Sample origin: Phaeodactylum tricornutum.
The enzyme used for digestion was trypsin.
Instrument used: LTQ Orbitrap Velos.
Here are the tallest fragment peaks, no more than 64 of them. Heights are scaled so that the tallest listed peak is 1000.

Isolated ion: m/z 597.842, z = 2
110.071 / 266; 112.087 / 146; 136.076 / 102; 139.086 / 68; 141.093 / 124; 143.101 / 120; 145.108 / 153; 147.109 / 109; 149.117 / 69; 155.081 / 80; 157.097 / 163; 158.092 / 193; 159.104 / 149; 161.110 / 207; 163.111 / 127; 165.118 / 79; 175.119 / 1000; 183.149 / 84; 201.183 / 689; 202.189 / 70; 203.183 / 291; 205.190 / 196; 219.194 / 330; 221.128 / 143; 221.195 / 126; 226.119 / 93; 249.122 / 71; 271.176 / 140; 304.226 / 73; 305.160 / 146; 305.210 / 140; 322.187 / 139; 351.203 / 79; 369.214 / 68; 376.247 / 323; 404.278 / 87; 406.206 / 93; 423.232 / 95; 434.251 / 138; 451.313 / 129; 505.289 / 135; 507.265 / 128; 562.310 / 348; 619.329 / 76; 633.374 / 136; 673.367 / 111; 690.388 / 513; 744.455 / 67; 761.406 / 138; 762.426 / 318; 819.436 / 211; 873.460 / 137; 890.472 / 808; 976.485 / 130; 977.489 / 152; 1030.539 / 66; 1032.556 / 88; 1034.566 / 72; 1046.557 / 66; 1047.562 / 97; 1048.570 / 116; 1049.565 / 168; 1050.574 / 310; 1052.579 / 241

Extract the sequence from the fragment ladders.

The neutral mass is 1193.669 Da for the 2+ precursor at m/z 597.842.

y ladder from the C-terminus, baseline water + proton = 19.018:
y1 175.119: +156.101 = R
y2 322.187: +147.068 = F
y3 423.232: +101.045 = T
y5 633.374: +210.142 = a gap that could be L/I + P
y6 690.388: +57.014 = G
y7 819.436: +129.048 = E
Interval from the last y ion to the full peptide (MH+): 375.24 = A with the terminal +304.21

b series read N-terminus first; origin at a proton (1.007):
b1 376.247: +375.240 = A with the terminal +304.21
b2 505.289: +129.042 = E
b3 562.310: +57.021 = G

The steps fix (itraq8)-AEG[gap 210.142]TFR, where a mass stands for residues that they leave open.

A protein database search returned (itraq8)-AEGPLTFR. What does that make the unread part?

210.142 Da is PL, whose residues add up to 210.137.
Whole peptide: calculated 1193.671 Da, measured 1193.669.

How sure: 99%
Peak annotations: 112.087: imm R-NH3, 158.092: y1-NH3, 175.119: y1, 305.160: y2-NH3, 305.210: whole tag, 322.187: y2, 369.214: GPLT internal, 376.247: b1, 406.206: y3-NH3, 423.232: y3, 505.289: b2, 562.310: b3, 633.374: y5, 673.367: y6-NH3, 690.388: y6, 819.436: y7